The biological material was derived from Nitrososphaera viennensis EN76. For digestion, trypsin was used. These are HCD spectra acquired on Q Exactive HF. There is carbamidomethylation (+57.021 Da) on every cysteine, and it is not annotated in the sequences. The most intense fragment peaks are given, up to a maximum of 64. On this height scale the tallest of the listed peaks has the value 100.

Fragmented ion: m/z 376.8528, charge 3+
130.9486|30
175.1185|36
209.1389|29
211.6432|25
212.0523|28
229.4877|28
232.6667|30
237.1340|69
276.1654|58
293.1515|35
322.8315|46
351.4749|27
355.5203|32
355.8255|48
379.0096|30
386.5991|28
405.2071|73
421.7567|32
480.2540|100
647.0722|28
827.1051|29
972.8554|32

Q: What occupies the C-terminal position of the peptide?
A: Arginine, written R.

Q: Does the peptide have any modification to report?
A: Yes. To be listed: oxidation on M7.

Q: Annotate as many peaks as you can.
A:
175.1185: y1 +R
276.1654: y2 +T
405.2071: y3 +E
237.1340: b2 +VH
480.2540: b5 +VSG
209.1389: a2
355.5203: p-CH4SO 3+

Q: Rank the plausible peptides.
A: VHVSGPM(ox)ETR
Confidence in the match: fairly high, 90%
Competing matches: VHVSGP(ox)METR [very low, 5%]
Same sequence; the site is what is uncertain.

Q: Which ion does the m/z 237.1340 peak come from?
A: Peak at m/z 237.1340, assigned b2: the first 2 residues (VH), charge 1+.

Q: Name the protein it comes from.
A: Putative glycosyltransferase (NVIE_004520, A0A060HM41), residues 227 to 236.

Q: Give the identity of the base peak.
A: At m/z 480.2540: b5, corresponding to the first 5 residues (VHVSG), charge 1+.

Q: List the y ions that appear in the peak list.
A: y1, y2 and y3.